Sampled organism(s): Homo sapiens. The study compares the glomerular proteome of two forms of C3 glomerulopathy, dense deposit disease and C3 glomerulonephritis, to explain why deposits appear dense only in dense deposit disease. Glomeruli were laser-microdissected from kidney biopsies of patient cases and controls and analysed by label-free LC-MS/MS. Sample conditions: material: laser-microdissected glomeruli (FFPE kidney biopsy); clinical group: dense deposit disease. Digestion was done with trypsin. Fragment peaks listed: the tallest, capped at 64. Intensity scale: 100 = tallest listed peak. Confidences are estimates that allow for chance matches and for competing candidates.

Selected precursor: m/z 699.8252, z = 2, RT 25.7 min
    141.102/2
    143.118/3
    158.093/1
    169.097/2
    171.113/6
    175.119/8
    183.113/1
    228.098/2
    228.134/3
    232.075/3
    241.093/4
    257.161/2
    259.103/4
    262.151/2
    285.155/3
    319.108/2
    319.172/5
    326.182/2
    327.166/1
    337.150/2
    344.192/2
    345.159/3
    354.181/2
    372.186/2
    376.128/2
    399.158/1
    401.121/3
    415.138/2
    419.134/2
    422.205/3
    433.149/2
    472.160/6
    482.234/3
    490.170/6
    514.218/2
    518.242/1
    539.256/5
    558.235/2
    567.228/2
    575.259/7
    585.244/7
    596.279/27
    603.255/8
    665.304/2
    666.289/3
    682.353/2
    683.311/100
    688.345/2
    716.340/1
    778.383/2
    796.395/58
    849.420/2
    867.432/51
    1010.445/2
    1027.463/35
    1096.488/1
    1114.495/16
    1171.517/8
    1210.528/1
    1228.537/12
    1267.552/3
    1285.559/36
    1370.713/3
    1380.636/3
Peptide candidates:
  IGGGSC[+57.0215]AISGGYGSR: secure, 99%
Modifications: carbamidomethylation on C6 | Theoretical neutral mass: 1397.6358 Da | Intensity explained: 89% | Cleavages seen: 14 of 14 | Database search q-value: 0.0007 | Precursor neutral mass: 1397.636 Da | Termini: one end was not made by the enzyme
Ions assigned: a2 = 143.118, y1-NH3 = 158.093, b2 = 171.113, y1 = 175.119, b3 = 228.134, int(C[+57.0215]A) = 232.075, a4 = 257.161, int(GGGS) = 259.103, y2 = 262.151, b4 = 285.155, int(SC[+57.0215]A) = 319.108, y3 = 319.172, a5 = 344.192, int(C[+57.0215]AI) = 345.159, b5-H2O = 354.181, b5 = 372.186, int(GSC[+57.0215]A) = 376.128, y4 = 482.234, y5 = 539.256, a7 = 575.259, b7-H2O = 585.244, y6 = 596.279, b7 = 603.255, y7-H2O = 665.304, y7-NH3 = 666.289, y7 = 683.311, a8 = 688.345, b8 = 716.340, y8-H2O = 778.383, y8 = 796.395, y9-H2O = 849.420, y9 = 867.432, y10-NH3 = 1010.445, y10 = 1027.463, y11-H2O = 1096.488, y11 = 1114.495, y12 = 1171.517, y13-H2O = 1210.528, y13 = 1228.537, y14-H2O = 1267.552, y14 = 1285.559